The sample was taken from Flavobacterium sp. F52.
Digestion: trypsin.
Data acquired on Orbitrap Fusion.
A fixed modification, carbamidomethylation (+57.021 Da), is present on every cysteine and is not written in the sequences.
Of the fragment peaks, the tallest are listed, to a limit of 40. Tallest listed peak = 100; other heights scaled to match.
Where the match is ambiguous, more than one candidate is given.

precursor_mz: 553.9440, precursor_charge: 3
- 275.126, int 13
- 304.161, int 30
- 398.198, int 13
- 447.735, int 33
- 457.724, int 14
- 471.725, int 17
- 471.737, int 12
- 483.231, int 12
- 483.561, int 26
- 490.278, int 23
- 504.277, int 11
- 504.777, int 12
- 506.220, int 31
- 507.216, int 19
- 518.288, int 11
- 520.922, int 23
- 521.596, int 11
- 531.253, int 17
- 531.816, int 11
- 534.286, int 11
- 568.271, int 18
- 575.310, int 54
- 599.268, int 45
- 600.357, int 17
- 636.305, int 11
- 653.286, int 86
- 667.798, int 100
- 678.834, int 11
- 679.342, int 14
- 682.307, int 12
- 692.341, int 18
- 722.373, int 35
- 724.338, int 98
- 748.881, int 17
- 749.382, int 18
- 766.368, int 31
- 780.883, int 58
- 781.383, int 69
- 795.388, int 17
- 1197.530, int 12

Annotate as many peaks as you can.
- 304.161: y2
- 506.220: y4
- 653.286: y5
- 766.368: y6
- 1197.530: y9
- 599.268: y9^2+
- 667.798: y10^2+
- 724.338: y11^2+
- 483.231: y11^3+
- 780.883: y12^2+
- 520.922: y12^3+
- 600.357: b5
- 447.735: b7^2+
- 504.277: b8^2+
- 678.834: b11^2+
- 692.341: y11-CH4SO^2+
- 748.881: y12-CH4SO^2+
- 275.126: HH internal
- 504.777: b8^2+ iso1
- 679.342: b11^2+ iso1
- 749.382: y12-CH4SO^2+ iso1
- 781.383: y12^2+ iso1

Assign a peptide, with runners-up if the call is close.
VLIHHFM(+15.99)LFSDER (prob. 0.99)